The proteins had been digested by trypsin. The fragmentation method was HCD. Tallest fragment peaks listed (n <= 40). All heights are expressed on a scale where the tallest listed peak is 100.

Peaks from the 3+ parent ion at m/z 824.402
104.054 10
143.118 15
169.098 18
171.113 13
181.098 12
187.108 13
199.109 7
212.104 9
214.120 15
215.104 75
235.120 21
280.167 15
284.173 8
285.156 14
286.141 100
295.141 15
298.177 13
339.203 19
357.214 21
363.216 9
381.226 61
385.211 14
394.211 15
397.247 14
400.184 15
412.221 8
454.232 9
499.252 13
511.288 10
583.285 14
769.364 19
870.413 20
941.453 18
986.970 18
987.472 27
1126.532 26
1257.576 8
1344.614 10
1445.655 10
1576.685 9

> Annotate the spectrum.
imm(M)	104.054
internal-AV-CO	143.118
internal-AV	171.113
internal-PT-H2O	181.098
a(2)	187.108
internal-PT	199.109
internal-NP	212.104
internal-VN	214.120
b(2)	215.104
internal-PH	235.120
internal-PTV-H2O	280.167
y(2)	284.173
internal-AVN	285.156
b(3)	286.141
internal-PTV	298.177
a(4)	357.214
y(3)-H2O	363.216
y(3)	381.226
b(4)	385.211
internal-PTVV	397.247
internal-N(deam)AVN	400.184
internal-VNPT	412.221
b(5)	499.252
y(5)	583.285
y(6)	769.364
y(7)	870.413
y(8)	941.453
y(18) 2+	986.970
y(18) 2+ isotope	987.472
y(10)	1126.532
y(11)	1257.576
y(12)	1344.614
y(13)	1445.655
y(14)	1576.685

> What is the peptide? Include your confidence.
1. VN(deam)AVNPTVVMTSMGQATWSDPHK: 0.95

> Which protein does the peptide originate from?
L-xylulose reductase (DCXR, Q7Z4W1), residues 174 to 196.

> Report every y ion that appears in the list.
y2, y3, y5, y6, y7, y8, y10, y11, y12, y13, y14 and y18.

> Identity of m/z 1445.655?
The peak at m/z 1445.655 comes from y(13), that is, the last 13 residues (TSMGQATWSDPHK), charge 1+.